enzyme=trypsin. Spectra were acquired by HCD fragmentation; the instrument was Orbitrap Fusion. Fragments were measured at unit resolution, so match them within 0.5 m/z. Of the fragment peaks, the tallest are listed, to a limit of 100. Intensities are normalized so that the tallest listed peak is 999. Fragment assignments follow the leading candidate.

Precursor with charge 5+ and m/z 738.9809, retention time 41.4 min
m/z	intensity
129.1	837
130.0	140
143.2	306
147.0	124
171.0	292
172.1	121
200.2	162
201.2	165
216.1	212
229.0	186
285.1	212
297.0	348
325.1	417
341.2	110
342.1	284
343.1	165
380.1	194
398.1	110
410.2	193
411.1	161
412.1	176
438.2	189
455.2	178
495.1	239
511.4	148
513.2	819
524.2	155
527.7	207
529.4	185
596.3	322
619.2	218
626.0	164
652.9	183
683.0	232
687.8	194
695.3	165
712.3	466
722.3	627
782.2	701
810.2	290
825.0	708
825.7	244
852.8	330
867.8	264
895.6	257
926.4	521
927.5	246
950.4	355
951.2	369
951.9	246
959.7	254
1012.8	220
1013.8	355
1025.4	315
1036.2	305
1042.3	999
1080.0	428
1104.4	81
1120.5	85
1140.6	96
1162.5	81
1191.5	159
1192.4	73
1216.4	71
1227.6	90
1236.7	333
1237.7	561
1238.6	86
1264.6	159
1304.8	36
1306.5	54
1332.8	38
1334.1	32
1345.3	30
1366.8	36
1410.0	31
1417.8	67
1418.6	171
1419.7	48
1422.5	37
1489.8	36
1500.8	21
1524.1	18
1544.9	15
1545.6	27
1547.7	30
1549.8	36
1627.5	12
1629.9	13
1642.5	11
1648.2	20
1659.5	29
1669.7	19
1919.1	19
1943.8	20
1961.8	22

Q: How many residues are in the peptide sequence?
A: Peptide length = 35 residues.

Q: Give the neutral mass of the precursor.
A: The neutral mass is 3689.868 Da, from (m/z − 1.00728) × 5.

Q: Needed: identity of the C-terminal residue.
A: It is arginine (R).

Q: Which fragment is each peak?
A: y3 at 343.1; y4²⁺ at 229.0; y5 at 513.2; y9 at 926.4; y10²⁺ at 527.7; y11 at 1191.5; y11²⁺ at 596.3; y13 at 1417.8; y16²⁺ at 852.8; y23²⁺ at 1236.7; y23³⁺ at 825.0; y28³⁺ at 1012.8; b2 at 171.0; b3 at 285.1; b4 at 342.1; b5 at 455.2; b8 at 712.3; b15 at 1500.8; b16 at 1629.9; b33³⁺ at 1140.6; y23-H2O²⁺ at 1227.6; b8-NH3 at 695.3; a2 or b3²⁺ at 143.2; y3-H2O or b4-NH3 at 325.1; y4-H2O or b5-NH3 at 438.2; y9 iso1 at 927.5; y11 iso1 at 1192.4

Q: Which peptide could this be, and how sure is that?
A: LGNGLLSGEYSKPALEKDNDTAPEHKGLQDGIAPR [0.99]

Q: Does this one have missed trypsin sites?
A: Uncut after K17 and K26; total 2.

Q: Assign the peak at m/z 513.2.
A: For m/z 513.2, the assignment is y5: the last 5 residues (GIAPR), charge 1+.